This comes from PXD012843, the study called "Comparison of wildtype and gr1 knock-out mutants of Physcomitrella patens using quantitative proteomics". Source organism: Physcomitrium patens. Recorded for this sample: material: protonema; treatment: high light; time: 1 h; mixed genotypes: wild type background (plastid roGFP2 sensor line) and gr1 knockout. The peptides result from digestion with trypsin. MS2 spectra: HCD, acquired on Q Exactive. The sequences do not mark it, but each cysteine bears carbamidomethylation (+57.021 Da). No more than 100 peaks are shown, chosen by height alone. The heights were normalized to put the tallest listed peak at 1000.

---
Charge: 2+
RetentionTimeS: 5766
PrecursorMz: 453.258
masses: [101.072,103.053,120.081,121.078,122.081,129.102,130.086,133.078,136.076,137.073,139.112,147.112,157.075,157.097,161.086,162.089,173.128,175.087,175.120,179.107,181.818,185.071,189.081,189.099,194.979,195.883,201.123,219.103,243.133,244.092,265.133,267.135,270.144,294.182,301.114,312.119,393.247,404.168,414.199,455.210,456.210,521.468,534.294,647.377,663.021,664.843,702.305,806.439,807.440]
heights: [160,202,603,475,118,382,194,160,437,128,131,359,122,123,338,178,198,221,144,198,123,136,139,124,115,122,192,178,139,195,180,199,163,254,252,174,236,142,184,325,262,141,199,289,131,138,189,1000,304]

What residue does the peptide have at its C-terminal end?
Lysine [K].

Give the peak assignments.
147.112 y1, 294.182 y2, 393.247 y3, 806.439 y7, 157.097 b2, 130.086 y1-NH3, 129.102 a2, 301.114 internal-GDQ, 414.199 internal-GDQL, 101.072 imm Q, 120.081 imm F, 807.440 y7 isotope

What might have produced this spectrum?
VGDQLVFK (confidence 0.95)

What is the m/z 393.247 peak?
m/z: 393.247 | Ion: y3 | Description: the last 3 residues (VFK), charge 1+

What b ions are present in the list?
b2.

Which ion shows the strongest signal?
The peak at m/z 806.439 comes from y7, that is, the last 7 residues (GDQLVFK), charge 1+.

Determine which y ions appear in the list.
y1, y2, y3 and y7.